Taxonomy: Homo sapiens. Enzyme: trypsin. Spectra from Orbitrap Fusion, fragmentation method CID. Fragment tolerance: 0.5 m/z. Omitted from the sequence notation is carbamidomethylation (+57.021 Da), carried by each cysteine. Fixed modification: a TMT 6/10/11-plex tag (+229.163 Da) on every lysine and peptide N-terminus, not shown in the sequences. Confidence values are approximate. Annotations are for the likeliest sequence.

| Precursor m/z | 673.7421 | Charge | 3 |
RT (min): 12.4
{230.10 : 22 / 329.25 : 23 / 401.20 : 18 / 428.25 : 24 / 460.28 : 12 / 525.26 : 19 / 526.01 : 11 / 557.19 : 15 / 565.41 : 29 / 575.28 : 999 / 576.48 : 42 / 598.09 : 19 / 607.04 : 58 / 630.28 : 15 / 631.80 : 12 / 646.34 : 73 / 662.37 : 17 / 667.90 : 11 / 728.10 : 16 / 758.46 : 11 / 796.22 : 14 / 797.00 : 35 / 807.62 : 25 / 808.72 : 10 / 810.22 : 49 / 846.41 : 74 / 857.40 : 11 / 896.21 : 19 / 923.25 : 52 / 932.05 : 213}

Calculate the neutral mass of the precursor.
M = (m/z − 1.00728) × 3 = 2018.204 Da.

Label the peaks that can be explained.
607.04: y9++; 329.25: b1 +V; 428.25: b2 +V; 565.41: b3 +H; 807.62: b5 +IE; 810.22: b11++; 923.25: b13++ +PE; 808.72: b5 M+1

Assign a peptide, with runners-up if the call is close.
VVHIEQGGLVKPER, almost certain, 99%

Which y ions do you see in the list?
y9.

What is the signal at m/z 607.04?
The ion y9++ gives the peak at m/z 607.04; it corresponds to the last 9 residues (QGGLVKPER), charge 2+.